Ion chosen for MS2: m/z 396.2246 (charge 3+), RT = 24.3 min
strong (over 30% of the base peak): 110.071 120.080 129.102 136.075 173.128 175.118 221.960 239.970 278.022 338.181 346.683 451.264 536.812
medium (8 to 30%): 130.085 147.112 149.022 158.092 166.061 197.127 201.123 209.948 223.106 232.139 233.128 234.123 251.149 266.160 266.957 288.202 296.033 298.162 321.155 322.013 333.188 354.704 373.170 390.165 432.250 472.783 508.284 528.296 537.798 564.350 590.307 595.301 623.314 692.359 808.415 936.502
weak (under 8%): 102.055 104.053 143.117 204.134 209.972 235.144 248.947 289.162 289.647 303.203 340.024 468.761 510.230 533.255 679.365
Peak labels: 175.12 (y1 +R) | 338.18 (y2 +Y) | 451.26 (y3 +I) | 564.35 (y4 +L) | 679.37 (y5 +D) | 808.42 (y6 +E) | 936.50 (y7 +K) | 468.76 (y7^2+) | 251.15 (b2 +LH) | 508.28 (b4 +KE) | 623.31 (b5 +D) | 158.09 (y1-NH3) | 321.16 (y2-NH3) | 373.17 (internal KED) | 510.23 (internal HKED) | 102.06 (imm(E)) | 110.07 (imm(H)) | 136.08 (imm(Y))
Sequence: LHKEDLIYR
Match confidence: 99%
Could also be: nothing close
Modified residues: none | Elemental formula: C54H87N15O15 | Monoisotopic mass: 1185.6506 Da | Backbone bonds with an ion: 7 of 8

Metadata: The peptides result from digestion with trypsin. Tandem mass spectra were obtained on Q Exactive HF-X.